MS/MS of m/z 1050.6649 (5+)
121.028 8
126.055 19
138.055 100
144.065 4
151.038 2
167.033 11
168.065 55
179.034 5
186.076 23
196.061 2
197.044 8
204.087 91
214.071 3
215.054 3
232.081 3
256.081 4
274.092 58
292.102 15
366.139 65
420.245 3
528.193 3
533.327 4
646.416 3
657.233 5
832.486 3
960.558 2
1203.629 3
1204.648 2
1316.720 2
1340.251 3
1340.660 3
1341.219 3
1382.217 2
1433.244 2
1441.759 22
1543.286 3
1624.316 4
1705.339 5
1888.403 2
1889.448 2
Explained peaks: 420.245 -> y4; 533.327 -> y5; 646.416 -> y6; 832.486 -> y7; 960.558 -> y8; 1203.629 -> y10; 1316.720 -> y11; 138.055 -> HexNAc fragment oxonium; 144.065 -> HexNAc fragment oxonium; 168.065 -> HexNAc-2H2O oxonium; 186.076 -> HexNAc-H2O oxonium; 204.087 -> HexNAc oxonium; 274.092 -> NeuAc-H2O oxonium; 292.102 -> NeuAc oxonium; 366.139 -> HexHexNAc oxonium; 528.193 -> Hex2HexNAc oxonium; 657.233 -> HexHexNAcNeuAc oxonium; 1441.759 -> Y1 2+; 1543.286 -> Y2 2+; 1624.316 -> Y3 2+; 1705.339 -> Y4 2+
Peptide candidates:
1. MVSHHN(+2569.90)LTTGATLINEQWLLTTAK [90%]
Mods: an N-glycan of composition HexNAc5Hex6NeuAc2 on N6
Theoretical neutral mass: 5248.2897 Da
Intensity explained: 85%
Measured neutral mass: 5248.288 Da

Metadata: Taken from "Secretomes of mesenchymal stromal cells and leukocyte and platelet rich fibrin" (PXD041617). The sample was obtained from Homo sapiens. The study compares the secreted proteome of human bone marrow mesenchymal stromal cells with that of leukocyte- and platelet-rich fibrin, an established growth-factor therapy, in the context of wound healing and regeneration. Conditioned media from three donors per group were analysed by label-free quantitative proteomics, with an additional pooled sample per group. Recorded for this sample: material: L-PRF conditioned medium; extract: conditioned medium, 3 kDa ultrafiltration. Digestion of the proteins employed trypsin. For these measurements the instrument was LTQ Orbitrap Elite and fragmentation was done by HCD.